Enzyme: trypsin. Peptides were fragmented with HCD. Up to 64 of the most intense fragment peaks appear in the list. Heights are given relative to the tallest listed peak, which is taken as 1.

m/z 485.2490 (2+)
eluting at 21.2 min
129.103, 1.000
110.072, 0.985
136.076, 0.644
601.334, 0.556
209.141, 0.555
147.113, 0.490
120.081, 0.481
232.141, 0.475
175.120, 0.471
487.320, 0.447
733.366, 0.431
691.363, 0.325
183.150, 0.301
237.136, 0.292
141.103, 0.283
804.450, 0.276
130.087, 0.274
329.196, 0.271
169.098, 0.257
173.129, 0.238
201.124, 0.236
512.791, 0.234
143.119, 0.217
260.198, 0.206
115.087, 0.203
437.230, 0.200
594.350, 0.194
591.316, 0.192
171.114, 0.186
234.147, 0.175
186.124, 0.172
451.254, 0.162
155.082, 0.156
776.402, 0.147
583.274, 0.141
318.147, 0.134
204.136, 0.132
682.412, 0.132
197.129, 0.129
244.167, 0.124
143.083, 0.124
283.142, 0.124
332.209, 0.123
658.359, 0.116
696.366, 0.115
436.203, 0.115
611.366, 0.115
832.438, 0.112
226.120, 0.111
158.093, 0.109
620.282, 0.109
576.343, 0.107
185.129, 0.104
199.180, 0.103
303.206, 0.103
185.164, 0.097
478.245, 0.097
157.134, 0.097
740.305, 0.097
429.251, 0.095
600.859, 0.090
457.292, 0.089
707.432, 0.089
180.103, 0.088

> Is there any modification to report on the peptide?
Yes, this peptide carries deamidation on N6.

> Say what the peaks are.
110.072 → Imm-H
158.093 → y1-NH3
175.120 → y1
209.141 → a2
232.141 → y2
237.136 → b2
332.209 → b3-H2O
620.282 → y5
733.366 → y6
832.438 → y7

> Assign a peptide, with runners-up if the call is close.
HVLWSN(deam)GR
Certainty: confident

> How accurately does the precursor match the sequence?
With a calculated m/z of 485.2487, the error comes to +0.7 ppm.

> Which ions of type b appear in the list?
b2.

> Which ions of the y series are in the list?
y1, y2, y5, y6 and y7.

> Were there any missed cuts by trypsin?
No.